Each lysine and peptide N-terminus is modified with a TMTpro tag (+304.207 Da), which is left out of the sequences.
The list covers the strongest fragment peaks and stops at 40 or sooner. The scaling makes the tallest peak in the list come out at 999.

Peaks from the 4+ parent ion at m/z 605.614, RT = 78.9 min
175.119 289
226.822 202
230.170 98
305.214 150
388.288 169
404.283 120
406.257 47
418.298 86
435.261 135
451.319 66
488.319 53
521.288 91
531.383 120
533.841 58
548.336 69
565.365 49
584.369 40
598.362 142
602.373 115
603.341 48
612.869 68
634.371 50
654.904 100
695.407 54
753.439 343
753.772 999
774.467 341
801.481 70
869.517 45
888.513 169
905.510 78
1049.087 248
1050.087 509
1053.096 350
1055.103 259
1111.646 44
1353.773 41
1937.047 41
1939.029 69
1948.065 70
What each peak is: 175.119 [y1+], 869.517 [y4+], 435.261 [y4++], 1111.646 [y6+], 612.869 [y7++], 1353.773 [y8+], 521.288 [b2+], 634.371 [b3+], 533.841 [b4++], 598.362 [b5++], 654.904 [b6++], 305.214 [tag ion]
Assignment: SEIKELLEFKDR (0.99)
Mods: only the fixed ones
Calculated mass: 2418.4304 Da
Intensity explained: 20%
Protein's organism: Bdellovibrio bacteriovorus
Order not shown by the fragments: S1-E2, L7-E8, F9-D11

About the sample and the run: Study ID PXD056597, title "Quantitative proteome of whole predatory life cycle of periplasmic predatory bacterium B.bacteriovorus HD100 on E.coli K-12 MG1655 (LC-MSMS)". Organism(s): Bdellovibrio bacteriovorus HD100. Protein digestion was performed with trypsin. Source instrument: Orbitrap Fusion Lumos.